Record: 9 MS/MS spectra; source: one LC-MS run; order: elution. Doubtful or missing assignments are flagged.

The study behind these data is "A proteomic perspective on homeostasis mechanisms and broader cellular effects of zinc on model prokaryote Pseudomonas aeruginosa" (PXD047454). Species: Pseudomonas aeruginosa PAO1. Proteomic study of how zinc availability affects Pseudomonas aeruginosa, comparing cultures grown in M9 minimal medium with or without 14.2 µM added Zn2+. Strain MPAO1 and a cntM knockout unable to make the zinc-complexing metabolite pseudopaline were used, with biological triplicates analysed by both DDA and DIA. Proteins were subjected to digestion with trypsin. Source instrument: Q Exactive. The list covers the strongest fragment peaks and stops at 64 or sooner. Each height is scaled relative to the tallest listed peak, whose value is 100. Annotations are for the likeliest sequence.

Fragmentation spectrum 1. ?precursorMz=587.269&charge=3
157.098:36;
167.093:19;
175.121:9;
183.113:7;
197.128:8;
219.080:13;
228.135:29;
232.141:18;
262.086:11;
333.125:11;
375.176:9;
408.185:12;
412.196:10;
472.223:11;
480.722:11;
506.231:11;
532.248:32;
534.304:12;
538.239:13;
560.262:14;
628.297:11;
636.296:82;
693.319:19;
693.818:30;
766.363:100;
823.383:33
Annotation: y1 +R (175.121), y2 +G (232.141), y6 (532.248), y8 +PH[Carbamidomethyl] (823.383), y8^2 (412.196), y9^2 +H (480.722), y10^2 +D (538.239), y12^2 +PV (636.296), y13^2 +N (693.319), b2 +GV (157.098), b3 +A (228.135), b4 +M[Oxidation] (375.176), int. PV (197.128), int. AM[Oxidation] (219.080), int. M[Oxidation]N (262.086), int. AM[Oxidation]N (333.125), y13^2 isotope (693.818)
Peptide call: GVAM[Oxidation]NPVDHPH[Carbamidomethyl]GGGEGR
Certainty: possible, 55%
Runners-up: GVAM[Oxidation]NPVDH[Carbamidomethyl]PHGGGEGR - unlikely, 15%
Localization is not certain.

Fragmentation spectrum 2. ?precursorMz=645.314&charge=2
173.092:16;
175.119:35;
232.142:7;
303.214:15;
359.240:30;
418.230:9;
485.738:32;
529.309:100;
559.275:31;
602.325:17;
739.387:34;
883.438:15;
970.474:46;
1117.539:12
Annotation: y1 +R (175.119), y3 +AI (359.240), y5 +QD (602.325), y6 +H (739.387), y8 +GS (883.438), y9 +S (970.474), y9^2 (485.738), y10 +F (1117.539), y10^2 (559.275), b2 +TA (173.092)
Peptide call: TAFSGSHQDAIR
Certainty: confident, 99%
Runners-up: none close

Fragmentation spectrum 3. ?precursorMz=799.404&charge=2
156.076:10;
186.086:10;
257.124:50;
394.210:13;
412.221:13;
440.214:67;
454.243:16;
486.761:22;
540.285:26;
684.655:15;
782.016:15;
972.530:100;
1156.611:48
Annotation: y1 +H (156.076), y4 +LGQ (454.243), y10 (972.530), y10^2 (486.761), y12 +PS (1156.611), b3 +AGQ (257.124), int. GQ (186.086)
Peptide call: AGQANPSPPVGPALGQH
Certainty: probable, 90%
Runners-up: none close

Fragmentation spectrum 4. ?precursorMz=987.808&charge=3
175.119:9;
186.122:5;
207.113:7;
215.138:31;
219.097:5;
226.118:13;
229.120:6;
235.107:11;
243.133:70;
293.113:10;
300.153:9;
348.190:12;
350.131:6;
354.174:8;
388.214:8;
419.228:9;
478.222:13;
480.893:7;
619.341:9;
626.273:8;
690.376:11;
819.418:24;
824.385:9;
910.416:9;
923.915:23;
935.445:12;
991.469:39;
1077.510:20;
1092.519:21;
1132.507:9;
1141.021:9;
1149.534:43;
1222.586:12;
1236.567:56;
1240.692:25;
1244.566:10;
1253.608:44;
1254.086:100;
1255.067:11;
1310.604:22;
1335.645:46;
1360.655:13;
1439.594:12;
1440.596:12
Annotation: y1 +R (175.119), y5 (619.341), y6 +A (690.376), y7 +E (819.418), y9 +GD (991.469), y10 +T (1092.519), y11 +G (1149.534), y12 +S (1236.567), y13 +V (1335.645), y17^2 (910.416), y21^2 (1141.021), y24^2 +NPQ (1310.604), b2 +LE (243.133), y3-H2O^2 (186.122), y11-NH3 (1132.507), a2 (215.138), int. PQ (226.118), int. EV (229.120), int. PQQ (354.174)
Peptide call: LEVNPQQGYILGYEVSGTGDEATETLR + a sodium ion in place of a proton (+21.982 Da) (site open)
Certainty: probable, 90%
Runners-up: none close

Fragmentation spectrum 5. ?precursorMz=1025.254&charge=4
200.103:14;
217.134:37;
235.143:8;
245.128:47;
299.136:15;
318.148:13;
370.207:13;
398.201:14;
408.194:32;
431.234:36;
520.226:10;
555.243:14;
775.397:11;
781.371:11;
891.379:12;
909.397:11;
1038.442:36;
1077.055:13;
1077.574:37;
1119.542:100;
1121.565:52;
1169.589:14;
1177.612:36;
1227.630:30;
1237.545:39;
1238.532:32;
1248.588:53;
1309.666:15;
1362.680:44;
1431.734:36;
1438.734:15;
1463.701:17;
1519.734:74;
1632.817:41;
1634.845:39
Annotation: y13 (1438.734), y20^2 (1077.574), y23^2 +VNS (1227.630), b10 (909.397), b11 +E (1038.442), b13 +AQ (1237.545), y22-NH3^2 (1169.589), b10-H2O (891.379)
Peptide call: YPTAGSSSSAEAQPFYVNSPYGITLAHN[Deamidated]GNLTNVEQLAK
Certainty: unlikely, 30%
Runners-up: YPTAGSSSSAEAQPFYVNSPYGITLAHNGNLTNVEQLAK selected as M+1 - unlikely, 15%; YPTAGSSSSAEAQPFYVNSPYGITLAHNGN[Deamidated]LTNVEQLAK - unlikely, 10%; YPTAGSSSSAEAQPFYVNSPYGITLAHNGNLTN[Deamidated]VEQLAK - unlikely, 5%
The extra dalton could be deamidation or an isotope peak.

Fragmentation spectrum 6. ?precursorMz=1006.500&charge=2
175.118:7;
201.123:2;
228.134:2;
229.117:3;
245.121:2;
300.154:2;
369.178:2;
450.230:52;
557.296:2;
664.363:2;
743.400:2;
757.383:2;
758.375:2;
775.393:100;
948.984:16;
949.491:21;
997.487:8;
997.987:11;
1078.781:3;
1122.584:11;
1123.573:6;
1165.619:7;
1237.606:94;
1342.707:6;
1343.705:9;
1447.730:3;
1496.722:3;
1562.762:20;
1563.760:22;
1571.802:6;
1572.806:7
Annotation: y1 +R (175.118), y4 +STS (450.230), y7 +PLD (775.393), y18^2 (948.984), b2 +DI (229.117), b3 +A (300.154), b6 +SLG (557.296), b12 (1237.606), b14 +PL (1447.730), b15 +D (1562.762), y2-NH3 (245.121), y7-H2O (757.383), b4-H2O (369.178), a2 (201.123), precursor-H2O^2 (997.487), precursor-NH3^2 (997.987), y18^2 isotope (949.491), b15 isotope (1563.760)
Peptide call: DIASLGIYPAVDPLDSTSR and a sodium ion in place of a proton (+21.982 Da), position not fixed by the fragments
Certainty: possible, 40%
Runners-up: none close

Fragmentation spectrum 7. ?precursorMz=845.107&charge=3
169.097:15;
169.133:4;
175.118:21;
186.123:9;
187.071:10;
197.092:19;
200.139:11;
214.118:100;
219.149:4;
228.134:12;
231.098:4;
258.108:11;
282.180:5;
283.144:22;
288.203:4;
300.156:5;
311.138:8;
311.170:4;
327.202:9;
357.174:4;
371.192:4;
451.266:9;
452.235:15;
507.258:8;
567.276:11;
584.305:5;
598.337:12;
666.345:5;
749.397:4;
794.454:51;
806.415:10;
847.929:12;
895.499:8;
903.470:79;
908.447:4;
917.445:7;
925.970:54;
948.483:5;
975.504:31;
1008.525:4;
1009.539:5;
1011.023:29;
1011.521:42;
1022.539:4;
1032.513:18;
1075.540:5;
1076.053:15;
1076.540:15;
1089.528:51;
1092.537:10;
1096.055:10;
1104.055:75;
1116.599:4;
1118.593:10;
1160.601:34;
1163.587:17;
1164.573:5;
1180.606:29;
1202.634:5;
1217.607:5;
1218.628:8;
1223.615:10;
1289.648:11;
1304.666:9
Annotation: -
Peptide call: no reliable match

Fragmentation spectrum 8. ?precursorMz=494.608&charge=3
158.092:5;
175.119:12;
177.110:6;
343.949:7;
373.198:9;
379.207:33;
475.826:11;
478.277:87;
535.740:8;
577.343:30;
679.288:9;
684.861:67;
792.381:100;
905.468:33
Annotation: y1 +R (175.119), y3 +FG (379.207), y4 +V (478.277), y5 +V (577.343), y13^2 (684.861), b8 (792.381), b9 +L (905.468), y1-NH3 (158.092)
Peptide call: LGGNSLLDLVVFGR and a sodium ion in place of a proton (+21.982 Da), position not fixed by the fragments
Certainty: possible, 40%
Runners-up: none close

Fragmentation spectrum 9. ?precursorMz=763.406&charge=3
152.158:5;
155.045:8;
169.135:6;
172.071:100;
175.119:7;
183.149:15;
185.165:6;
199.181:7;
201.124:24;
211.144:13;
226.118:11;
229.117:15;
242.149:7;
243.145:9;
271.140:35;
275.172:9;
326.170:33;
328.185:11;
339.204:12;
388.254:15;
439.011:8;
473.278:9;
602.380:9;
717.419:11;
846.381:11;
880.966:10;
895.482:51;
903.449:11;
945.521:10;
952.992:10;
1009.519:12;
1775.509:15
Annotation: y2 +QK (275.172), y3 +L (388.254), y5 +TL (602.380), y6 +D (717.419), y8 +DL (945.521), y16^2 (895.482), y17^2 +D (952.992), y18^2 +L (1009.519), b2 +GN (172.071), b3 +V (271.140), b8 (846.381), b2-NH3 (155.045), a3 (243.145), int. PL-CO (183.149), int. LD-CO (201.124), int. PL (211.144), int. LD (229.117), int. LQ (242.149), int. LDP (326.170), int. VLD (328.185)
Peptide call: GNVLDPLDIVDGIDLDTLLQK plus a sodium ion in place of a proton (+21.982 Da), site not determined
Certainty: probable, 90%
Runners-up: none close